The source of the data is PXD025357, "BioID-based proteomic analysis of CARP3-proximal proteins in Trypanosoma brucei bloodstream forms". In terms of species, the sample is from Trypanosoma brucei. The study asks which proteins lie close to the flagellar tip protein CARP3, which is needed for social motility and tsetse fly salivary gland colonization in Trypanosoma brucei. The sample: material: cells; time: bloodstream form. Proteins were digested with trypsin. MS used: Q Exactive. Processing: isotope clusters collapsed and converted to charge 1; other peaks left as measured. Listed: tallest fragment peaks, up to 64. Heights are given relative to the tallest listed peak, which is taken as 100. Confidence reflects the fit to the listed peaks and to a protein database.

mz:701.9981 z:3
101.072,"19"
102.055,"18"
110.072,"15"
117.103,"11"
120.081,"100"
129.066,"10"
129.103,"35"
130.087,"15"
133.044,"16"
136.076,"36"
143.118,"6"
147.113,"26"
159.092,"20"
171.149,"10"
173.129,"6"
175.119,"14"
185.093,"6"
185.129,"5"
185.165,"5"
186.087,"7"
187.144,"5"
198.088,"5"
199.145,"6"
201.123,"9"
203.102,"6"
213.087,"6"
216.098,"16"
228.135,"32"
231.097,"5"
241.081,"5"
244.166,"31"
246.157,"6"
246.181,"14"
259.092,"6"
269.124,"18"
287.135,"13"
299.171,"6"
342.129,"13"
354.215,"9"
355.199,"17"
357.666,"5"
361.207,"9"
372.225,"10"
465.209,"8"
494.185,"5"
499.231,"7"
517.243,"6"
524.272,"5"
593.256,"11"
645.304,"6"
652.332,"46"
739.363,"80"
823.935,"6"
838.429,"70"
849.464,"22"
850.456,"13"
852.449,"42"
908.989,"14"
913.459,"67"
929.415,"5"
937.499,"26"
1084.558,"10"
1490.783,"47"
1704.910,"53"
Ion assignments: 120.081: Imm-F | 739.363: y7 | 838.429: y8 | 652.332: y6 | 136.076: Imm-Y | 129.103: y1-H2O | 228.135: b2 | 937.499: y9 | 147.113: y1 | 101.072: Imm-Q | 269.124: int QAS-H2O | 133.044: Imm-C(cam) | 216.098: int QS | 130.087: y1-NH3 | 246.181: y2 | 287.135: int QAS | 1084.558: y10 | 129.066: int GA | 171.149: int VV-CO | 361.207: y3 | 499.231: b5-H2O | 199.145: int VV | 299.171: b3 | 645.304: b6 | 517.243: b5 | 524.272: y4 | 198.088: int QS-H2O
Match: VQASMQSQC(cam)FVVSGAYDVK 99%
Monoisotopic mass: 2102.9765 Da
Intensity explained: 54%
Cleavages seen: 13 of 18
Neutral mass: 2102.972 Da